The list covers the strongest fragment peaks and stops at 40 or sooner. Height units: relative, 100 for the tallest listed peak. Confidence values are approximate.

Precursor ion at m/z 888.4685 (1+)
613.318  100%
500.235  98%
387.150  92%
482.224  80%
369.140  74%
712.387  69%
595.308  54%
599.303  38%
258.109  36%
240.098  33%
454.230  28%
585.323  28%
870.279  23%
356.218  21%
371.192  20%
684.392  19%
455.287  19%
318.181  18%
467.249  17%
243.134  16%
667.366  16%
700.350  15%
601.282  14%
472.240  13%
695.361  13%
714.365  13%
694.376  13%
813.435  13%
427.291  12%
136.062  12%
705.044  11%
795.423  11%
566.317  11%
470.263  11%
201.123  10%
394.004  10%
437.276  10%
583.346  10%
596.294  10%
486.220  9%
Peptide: EQEILVTG
Est. probability: 0.99
PTMs: none
Elemental formula: C38H65N9O15
Share of listed intensity explained: 67%
Backbone bonds with an ion: 6 of 7
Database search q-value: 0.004
Taxon: Homo sapiens
Explained peaks: b2 at 258.11, b3 at 387.15, b4 at 500.24, b5 at 613.32, b6 at 712.39, b7 at 813.44, b4-H2O at 482.22, b5-H2O at 595.31, b5-NH3 at 596.29, b6-H2O at 694.38, b6-NH3 at 695.36, b7-H2O at 795.42, a4 at 472.24, a5 at 585.32, a6 at 684.39, int VT at 201.12, int EI at 243.13, int EIL at 356.22, int QEI at 371.19, int ILVT at 427.29, int EILV at 455.29

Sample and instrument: Species: Homo sapiens. Recorded for this sample: strain: A375; material: melanoma cells; genotype: wild type; extract: MHC class I immunopeptides (mild acid elution); method: Orbitrap Astral, data dependent acquisition. Protease digestion: not performed. These are HCD spectra.